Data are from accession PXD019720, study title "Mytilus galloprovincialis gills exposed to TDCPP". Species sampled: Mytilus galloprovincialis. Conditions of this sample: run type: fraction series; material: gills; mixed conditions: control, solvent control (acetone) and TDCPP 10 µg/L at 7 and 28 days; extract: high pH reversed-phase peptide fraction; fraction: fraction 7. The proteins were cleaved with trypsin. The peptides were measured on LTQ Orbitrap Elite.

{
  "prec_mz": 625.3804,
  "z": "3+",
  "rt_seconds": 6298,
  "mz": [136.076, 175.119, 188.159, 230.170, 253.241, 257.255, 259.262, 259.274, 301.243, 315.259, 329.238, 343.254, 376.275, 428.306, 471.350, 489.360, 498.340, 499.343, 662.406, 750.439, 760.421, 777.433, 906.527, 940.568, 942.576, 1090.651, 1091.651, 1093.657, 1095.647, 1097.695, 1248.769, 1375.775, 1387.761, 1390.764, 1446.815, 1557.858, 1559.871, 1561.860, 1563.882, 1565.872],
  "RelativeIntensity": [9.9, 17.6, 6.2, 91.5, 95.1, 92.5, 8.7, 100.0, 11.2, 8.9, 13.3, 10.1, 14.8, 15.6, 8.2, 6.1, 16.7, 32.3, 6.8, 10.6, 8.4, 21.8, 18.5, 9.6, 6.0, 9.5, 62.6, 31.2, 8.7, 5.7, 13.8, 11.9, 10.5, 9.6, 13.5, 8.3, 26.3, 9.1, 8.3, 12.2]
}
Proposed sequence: [+229.1629]-VVAYDNQK[+229.1629]PLLR, 99%
Monoisotopic mass: 1873.1191 Da
Precursor error: +0.1 ppm
Backbone bonds with an ion: 7 of 11
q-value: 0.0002
Precursor neutral mass: 1873.119 Da
Order taken from the database: N6-K8, P9-L11
Labelled peaks: whole tag 230.170 | b_3 499.343 | b_5 777.433 | y_1 175.119 | y_4 498.340 | b_2 428.306 | y_10 1446.815 | b_1 329.238 | y_9 1375.775 | a_1 301.243 | imm(Y) 136.076 | a_3 471.350 | b_4 662.406 | y_7 1097.695